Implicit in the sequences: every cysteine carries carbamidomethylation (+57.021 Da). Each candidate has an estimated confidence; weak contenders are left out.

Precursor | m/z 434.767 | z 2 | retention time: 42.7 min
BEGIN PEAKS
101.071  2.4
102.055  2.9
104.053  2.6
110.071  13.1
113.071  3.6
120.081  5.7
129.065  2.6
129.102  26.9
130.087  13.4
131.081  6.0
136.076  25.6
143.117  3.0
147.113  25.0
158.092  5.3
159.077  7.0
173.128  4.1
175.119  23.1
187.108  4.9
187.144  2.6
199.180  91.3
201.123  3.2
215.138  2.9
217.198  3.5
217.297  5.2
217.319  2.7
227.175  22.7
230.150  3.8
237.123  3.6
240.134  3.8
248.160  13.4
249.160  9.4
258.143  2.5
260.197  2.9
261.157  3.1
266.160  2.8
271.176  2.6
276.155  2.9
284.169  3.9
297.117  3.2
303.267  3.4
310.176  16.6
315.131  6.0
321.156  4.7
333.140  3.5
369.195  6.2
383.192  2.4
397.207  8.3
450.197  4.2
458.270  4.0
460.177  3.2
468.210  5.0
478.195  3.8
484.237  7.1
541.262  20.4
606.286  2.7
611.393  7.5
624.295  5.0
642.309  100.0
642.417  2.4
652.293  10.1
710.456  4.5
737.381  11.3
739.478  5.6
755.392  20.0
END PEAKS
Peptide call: GTVTLLHK
Confidence: 90%
PTMs: none
Elemental formula: C39H69N11O11
Calculated mass: 867.5178 Da
Intensity explained: 19%
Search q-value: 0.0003
From protein: Intermembrane lipid transfer protein VPS13D (VPS13D, Q5THJ4)
Taxon: Homo sapiens
Stretches of unproven order: G1-T2, T4-L6
What each peak is: 147.113 y1+ | 284.169 y2+ | 611.393 y5+ | 710.456 y6+ | 159.077 b2+ | 258.143 b3+ | 129.102 y1-H2O+ | 130.087 y1-NH3+ | 266.160 y2-H2O+ | 240.134 b3-H2O+ | 131.081 a2+ | 230.150 a3+ | 110.071 immonium H
Looks chimeric with: LLTGSSYK (2+), giving 227.175 b2+ | 310.176 y2+ | 397.207 y3+ | 484.237 y4+ | 541.262 y5+ | 642.309 y6+ | 755.392 y7+

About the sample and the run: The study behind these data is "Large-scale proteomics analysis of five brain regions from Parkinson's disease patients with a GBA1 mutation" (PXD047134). The sample was taken from Homo sapiens. Sample conditions: material: brain tissue; clinical group: idiopathic Parkinson's disease. Digestion of the proteins employed trypsin. Mass spectrometer Q Exactive HF, fragmentation HCD.